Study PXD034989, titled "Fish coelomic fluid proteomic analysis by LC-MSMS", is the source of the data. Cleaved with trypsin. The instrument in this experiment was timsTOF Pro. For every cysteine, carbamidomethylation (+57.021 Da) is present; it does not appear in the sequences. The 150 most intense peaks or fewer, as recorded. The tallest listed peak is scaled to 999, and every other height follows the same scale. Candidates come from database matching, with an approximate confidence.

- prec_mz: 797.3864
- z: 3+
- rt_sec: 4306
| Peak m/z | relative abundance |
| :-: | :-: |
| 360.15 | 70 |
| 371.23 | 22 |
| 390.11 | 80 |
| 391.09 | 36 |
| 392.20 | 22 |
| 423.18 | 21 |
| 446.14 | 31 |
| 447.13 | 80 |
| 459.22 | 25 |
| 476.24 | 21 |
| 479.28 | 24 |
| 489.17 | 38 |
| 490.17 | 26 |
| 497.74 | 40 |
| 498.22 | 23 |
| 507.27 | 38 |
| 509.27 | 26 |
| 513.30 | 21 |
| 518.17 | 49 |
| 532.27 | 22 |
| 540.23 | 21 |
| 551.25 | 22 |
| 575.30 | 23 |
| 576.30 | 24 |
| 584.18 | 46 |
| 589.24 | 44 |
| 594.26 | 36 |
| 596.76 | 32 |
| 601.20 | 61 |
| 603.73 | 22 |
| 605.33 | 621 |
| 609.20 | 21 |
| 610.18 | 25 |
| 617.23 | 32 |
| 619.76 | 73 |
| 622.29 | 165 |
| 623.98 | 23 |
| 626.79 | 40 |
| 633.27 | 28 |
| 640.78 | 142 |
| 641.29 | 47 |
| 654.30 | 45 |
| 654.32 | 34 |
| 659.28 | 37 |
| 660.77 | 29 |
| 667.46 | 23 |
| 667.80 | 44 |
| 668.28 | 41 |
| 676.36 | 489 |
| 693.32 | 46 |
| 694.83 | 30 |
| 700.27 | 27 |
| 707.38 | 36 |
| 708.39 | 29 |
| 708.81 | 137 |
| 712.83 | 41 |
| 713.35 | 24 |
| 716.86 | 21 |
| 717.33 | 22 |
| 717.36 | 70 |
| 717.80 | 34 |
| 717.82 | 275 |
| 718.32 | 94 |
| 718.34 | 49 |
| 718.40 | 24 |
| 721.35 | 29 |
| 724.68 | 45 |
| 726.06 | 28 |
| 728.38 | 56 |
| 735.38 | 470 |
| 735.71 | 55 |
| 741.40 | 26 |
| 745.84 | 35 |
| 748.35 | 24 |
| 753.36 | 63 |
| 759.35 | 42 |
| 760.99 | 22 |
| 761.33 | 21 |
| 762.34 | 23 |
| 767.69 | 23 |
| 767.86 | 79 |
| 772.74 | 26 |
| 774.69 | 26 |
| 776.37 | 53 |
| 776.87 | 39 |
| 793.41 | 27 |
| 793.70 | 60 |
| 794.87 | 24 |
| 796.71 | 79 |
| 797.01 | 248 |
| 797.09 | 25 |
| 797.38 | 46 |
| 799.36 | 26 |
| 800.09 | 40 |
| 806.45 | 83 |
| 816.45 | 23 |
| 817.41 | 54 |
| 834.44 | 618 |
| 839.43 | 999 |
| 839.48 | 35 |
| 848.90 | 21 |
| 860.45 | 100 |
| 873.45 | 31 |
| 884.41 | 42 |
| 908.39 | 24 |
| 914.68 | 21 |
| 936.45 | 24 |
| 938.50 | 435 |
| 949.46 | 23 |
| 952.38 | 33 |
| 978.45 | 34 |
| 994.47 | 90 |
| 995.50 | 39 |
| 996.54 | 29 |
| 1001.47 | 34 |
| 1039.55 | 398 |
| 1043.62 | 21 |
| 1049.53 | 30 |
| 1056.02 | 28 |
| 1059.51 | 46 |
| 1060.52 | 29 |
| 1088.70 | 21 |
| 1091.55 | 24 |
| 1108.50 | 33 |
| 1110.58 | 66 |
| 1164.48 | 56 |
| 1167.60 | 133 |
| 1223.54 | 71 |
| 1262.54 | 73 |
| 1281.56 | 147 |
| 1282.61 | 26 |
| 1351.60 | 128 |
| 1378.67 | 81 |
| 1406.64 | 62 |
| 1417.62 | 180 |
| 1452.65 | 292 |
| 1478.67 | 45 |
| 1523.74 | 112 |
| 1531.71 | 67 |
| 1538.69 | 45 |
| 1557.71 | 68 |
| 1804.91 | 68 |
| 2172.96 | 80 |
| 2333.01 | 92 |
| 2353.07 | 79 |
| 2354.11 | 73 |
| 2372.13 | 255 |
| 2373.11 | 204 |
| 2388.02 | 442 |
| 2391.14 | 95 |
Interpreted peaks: y5 at 605.33, y6 at 676.36, y7 at 839.43, y8 at 938.50, y9 at 1039.55, y10 at 1110.58, y11 at 1167.60, y12 at 1282.61, b5 at 507.27, b6 at 622.29, b7 at 735.38, b8 at 834.44, b9 at 994.47, b9++ at 497.74, b10 at 1108.50, b11 at 1223.54, b12++ at 640.78, b13 at 1351.60, b14 at 1452.65, b15++ at 776.37, y11-H2O++ at 575.30, y13-H2O at 1378.67, y14-H2O at 1538.69, b7-H2O at 717.36, b7-NH3 at 718.34, b8-NH3 at 817.41, b12-H2O at 1262.54, b13-NH3++ at 667.80, b14-H2O++ at 717.82, b15-NH3++ at 767.86, b16-H2O++ at 848.90, b17-H2O++ at 884.41, a7 at 707.38, a8 at 806.45, precursor+++ at 797.38, internal-PFD at 360.15, internal-CND at 390.11, internal-CNDG at 447.13, internal-PFDV at 459.22, internal-VCND at 489.17, internal-VCND M+1 at 490.17, b12++ M+1 at 641.29, a7 M+1 at 708.39, b14-H2O++ M+1 at 718.32, b15++ M+1 at 776.87
Proposed sequence: AHQGLDIVCNDGATVYAPFDVK (99%)
Modified residues: only the fixed ones
Formula: C105H160N28O34S
Theoretical neutral mass: 2389.1372 Da
Precursor mass error: +0.1 ppm
Explained intensity: 56%
Bonds covered: 13 of 21
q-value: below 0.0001
Residues the ladder does not order: A1-L5, P18-K22